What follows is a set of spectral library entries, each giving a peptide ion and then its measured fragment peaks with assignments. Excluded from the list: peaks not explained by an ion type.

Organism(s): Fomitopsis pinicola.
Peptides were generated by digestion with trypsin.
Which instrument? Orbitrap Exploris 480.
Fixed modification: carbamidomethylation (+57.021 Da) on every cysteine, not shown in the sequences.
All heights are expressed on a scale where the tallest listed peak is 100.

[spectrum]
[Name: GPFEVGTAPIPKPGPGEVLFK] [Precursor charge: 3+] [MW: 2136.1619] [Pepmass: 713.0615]
* 120.081,"59" (imm(F))
* 127.087,"47" (a2)
* 129.102,"79" (y1-H2O)
* 130.087,"12" (y1-NH3)
* 147.113,"25" (y1)
* 155.082,"100" (b2)
* 212.105,"13" (int GPG)
* 226.155,"62" (int PK)
* 274.155,"17" (a3)
* 294.181,"20" (y2)
* 302.147,"24" (b3)
* 403.196,"13" (a4)
* 431.192,"33" (b4)
* 584.847,"29" (y11++)
* 789.448,"17" (y7)
* 804.463,"41" (y16++)
* 845.489,"33" (y17-NH3++)
* 846.477,"32" (y8)
* 847.480,"32" (y8 isotope)
* 943.522,"89" (y9)
* 1168.674,"64" (y11)
* 1378.823,"29" (y13)
Confidence in the match: near certain

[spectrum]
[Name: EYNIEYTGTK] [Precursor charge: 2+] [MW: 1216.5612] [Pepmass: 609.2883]
* 129.103,"100" (y1-H2O)
* 136.076,"86" (imm(Y))
* 147.113,"35" (y1)
* 248.160,"40" (y2)
* 265.119,"99" (a2)
* 275.104,"42" (b2-H2O)
* 305.182,"43" (y3)
* 389.144,"56" (b3-H2O)
* 406.232,"59" (y4)
* 569.289,"73" (y5)
* 698.332,"71" (y6)
* 811.420,"38" (y7)
* 925.473,"46" (y8)
Confidence in the match: near certain